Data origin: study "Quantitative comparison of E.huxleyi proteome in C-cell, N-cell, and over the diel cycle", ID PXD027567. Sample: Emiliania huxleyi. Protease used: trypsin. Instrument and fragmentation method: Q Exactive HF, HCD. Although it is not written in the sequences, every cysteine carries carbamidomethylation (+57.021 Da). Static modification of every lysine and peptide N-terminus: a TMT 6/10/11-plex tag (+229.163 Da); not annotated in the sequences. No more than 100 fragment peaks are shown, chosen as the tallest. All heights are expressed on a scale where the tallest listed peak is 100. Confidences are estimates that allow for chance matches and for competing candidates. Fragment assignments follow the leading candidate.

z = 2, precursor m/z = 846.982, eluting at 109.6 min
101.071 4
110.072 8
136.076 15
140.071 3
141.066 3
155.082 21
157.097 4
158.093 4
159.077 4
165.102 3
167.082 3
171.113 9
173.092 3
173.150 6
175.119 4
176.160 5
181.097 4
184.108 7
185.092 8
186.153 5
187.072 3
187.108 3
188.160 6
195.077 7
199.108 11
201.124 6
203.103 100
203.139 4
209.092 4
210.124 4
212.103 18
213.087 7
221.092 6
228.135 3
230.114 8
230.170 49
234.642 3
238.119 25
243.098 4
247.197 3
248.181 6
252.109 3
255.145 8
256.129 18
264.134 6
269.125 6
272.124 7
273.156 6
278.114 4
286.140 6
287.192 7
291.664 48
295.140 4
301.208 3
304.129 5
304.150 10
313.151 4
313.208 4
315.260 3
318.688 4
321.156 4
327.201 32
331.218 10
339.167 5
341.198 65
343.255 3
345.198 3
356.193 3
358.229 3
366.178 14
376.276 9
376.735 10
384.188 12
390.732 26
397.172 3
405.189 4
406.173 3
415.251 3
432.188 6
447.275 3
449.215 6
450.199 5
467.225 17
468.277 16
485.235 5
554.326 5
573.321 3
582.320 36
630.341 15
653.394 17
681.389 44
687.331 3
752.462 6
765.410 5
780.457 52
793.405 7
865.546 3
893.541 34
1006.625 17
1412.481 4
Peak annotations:
* 203.103 = y2
* 780.457 = b5
* 230.170 = cleaved tag
* 681.389 = b4
* 582.320 = b3
* 893.541 = b6
* 238.119 = internal-PGT-H2O
* 256.129 = internal-PGT
* 1006.625 = b7
* 653.394 = a4
* 468.277 = b2
* 384.188 = internal-PGTQ
* 304.150 = y3
* 331.218 = b1
* 185.092 = y2-H2O
* 110.072 = immonium H
* 286.140 = y3-H2O
* 752.462 = a5
* 485.235 = internal-PGTQT
* 554.326 = a3
* 101.071 = immonium Q
* 687.331 = y7
* 865.546 = a6
Interpretation: THNVVIIPGTQTPS
Confidence: almost certain
Calculated monoisotopic mass: 1691.9409 Da
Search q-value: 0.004
Protein match: 2-dehydro-3-deoxyphosphogluconate aldolase (EMIHUDRAFT_435466, R1ELP3)
Position in protein: 119-132
Precursor neutral mass: 1691.949 Da
Order taken from the database: P8-Q11, P13-S14